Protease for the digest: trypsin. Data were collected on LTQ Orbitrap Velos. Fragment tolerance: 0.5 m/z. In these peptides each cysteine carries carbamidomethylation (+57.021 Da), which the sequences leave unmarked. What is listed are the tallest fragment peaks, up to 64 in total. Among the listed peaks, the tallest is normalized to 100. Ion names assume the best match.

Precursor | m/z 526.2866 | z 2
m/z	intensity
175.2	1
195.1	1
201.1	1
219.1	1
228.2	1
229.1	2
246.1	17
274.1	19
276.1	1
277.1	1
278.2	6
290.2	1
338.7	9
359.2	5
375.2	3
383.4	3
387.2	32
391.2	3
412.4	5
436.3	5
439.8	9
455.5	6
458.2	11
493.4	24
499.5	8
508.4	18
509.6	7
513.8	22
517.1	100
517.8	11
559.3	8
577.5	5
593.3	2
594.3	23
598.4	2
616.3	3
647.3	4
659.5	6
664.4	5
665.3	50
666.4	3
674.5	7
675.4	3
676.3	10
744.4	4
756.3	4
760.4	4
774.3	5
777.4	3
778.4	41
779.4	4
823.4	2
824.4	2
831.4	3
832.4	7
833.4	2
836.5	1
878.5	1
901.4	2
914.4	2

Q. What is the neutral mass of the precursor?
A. Multiplying (m/z − 1.00728) by 2 gives a neutral mass of 1050.559 Da.

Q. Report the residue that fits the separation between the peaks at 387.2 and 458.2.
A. The step is 71.0; alanine (A) has residue mass 71.0 and matches it.

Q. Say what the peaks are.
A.
- 278.2: y2+
- 436.3: y4+
- 493.4: y5+
- 594.3: y6+
- 665.3: y7+
- 778.4: y8+
- 274.1: b2+
- 387.2: b3+
- 458.2: b4+
- 559.3: b5+
- 616.3: b6+
- 774.3: b8+
- 647.3: y7-H2O+
- 760.4: y8-H2O+
- 598.4: b6-H2O+
- 756.3: b8-H2O+
- 246.1: a2+
- 359.2: a3+
- 517.1: prec-H2O++
- 666.4: y7+ isotope
- 779.4: y8+ isotope

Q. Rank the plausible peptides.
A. CLIATGGTPR[Label:13C(6)]
Conf.: confident, 99%